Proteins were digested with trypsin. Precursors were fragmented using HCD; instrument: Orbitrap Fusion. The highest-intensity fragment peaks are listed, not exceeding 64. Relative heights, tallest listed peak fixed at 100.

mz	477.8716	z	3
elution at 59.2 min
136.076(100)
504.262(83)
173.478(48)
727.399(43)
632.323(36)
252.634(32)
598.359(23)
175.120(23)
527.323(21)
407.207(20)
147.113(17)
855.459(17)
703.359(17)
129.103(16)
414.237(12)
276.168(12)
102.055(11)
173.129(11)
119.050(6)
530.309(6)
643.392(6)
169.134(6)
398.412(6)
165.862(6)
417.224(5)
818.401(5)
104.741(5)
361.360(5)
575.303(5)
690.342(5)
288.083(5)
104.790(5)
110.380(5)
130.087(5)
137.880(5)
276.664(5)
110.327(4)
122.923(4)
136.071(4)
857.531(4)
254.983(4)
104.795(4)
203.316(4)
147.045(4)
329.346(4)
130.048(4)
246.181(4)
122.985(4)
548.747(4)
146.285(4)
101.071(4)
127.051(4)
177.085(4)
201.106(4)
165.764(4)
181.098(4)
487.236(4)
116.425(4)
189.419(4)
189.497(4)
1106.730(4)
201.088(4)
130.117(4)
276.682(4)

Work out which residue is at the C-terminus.
Lysine [K].

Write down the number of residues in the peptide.
Length: 11 residues.

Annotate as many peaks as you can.
y1 +K (147.113); y2 +V (246.181); y4 +HF (530.309); y5 +C[+57.0215] (690.342); y6 +Q (818.401); y8++ +DY (548.747); y1-H2O (129.103); y1-NH3 (130.087); immonium Q (101.071); immonium Y (136.076)

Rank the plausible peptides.
YGDDYQC[+57.0215]HFVK
Confidence in the match: 99%
Not ruled out: none close

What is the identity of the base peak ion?
Ion immonium Y is the peak at m/z 136.076: the immonium ion of tyrosine.

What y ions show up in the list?
y1, y2, y4, y5, y6 and y8.